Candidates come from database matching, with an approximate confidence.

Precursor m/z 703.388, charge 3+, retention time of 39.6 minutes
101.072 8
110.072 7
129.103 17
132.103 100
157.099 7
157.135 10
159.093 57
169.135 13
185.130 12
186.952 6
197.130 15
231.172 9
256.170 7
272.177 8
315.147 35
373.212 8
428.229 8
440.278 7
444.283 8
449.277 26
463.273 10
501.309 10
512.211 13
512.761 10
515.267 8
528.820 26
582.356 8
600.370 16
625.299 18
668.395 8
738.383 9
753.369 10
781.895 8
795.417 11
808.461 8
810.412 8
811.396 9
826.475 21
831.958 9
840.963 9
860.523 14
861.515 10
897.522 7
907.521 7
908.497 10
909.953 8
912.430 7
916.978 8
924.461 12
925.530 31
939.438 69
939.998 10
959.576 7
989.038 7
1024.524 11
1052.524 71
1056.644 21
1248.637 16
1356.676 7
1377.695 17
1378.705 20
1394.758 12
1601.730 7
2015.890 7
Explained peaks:
a(2) 101.07
imm. H 110.07
internal GV-CO 129.10
y(1) 132.10
internal GV 157.10
imm. W 159.09
internal PV-CO 169.14
internal PV 197.13
y(2) 231.17
b(3) 315.15
internal TLTG 373.21
b(4) 428.23
internal KTLT 444.28
b(5) 515.27
y(10)++ 528.82
b(7) 753.37
b(15)-NH3++ 795.42
y(16)-H2O++ 831.96
y(16)++ 840.96
y(8) 860.52
y(17)++ 897.52
b(9) 939.44
y(9) 959.58
b(19)++ 989.04
a(10) 1024.52
b(10) 1052.52
y(10) 1056.64
b(12) 1248.64
b(13) 1377.70
b(13) isotope 1378.71
Leading candidate: GAWLSTHGELPVEKTLTGVL [very high, 99%]
Modified residues: none
Theoretical neutral mass: 2107.1314 Da
Explained intensity: 63%
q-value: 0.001
Specificity: one end was not made by the enzyme

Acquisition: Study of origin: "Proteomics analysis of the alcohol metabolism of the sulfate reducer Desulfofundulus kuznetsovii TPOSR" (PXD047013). Taxon: Desulfofundulus sp. TPOSR. Sample details: strain: TPOSR (DSM 110707); genome: GCF_011393055.1; material: cells; time: mid-exponential phase. The protein sample was treated with trypsin for digestion. The spectra come from Orbitrap Exploris 480, and fragmentation was by HCD.